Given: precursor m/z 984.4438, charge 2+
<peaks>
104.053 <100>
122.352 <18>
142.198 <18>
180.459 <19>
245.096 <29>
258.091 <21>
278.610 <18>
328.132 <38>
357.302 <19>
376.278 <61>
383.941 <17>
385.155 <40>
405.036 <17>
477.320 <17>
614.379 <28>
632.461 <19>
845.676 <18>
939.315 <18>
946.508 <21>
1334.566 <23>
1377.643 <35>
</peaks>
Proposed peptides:
* [Acetyl]-AMTGSTPC[Carbamidomethyl]SSMSNHTK[TMT6plex] (prob. 0.90)
Modifications: acetylation on the N-terminus, carbamidomethylation on C8 and a TMT 6/10/11-plex tag on K16; Calculated mass: 1966.8750 Da; Error: -1.0 ppm; From protein: Serine/threonine-protein kinase 38 (STK38, Q15208); Observed mass: 1966.873 Da; Residues whose order the peaks leave open: A1-M2, T3-T6, P7-S10, M11-N13
Peak identities:
mz,ion
104.053,immonium M
245.096,b2+
258.091,int. PC[Carbamidomethyl]
328.132,b3-H2O+
376.278,y1+
385.155,b4-H2O+
477.320,y2+
614.379,y3+
946.508,y6+
1377.643,y10+

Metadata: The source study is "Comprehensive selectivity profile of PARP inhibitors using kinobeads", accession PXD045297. The biological source of the sample is Homo sapiens. Conditions of this sample: material: lysate mix of HEK293, K-562, HepG2 cells and placenta; method: kinobeads pull-down, TMT labelled. Digestion protease: trypsin.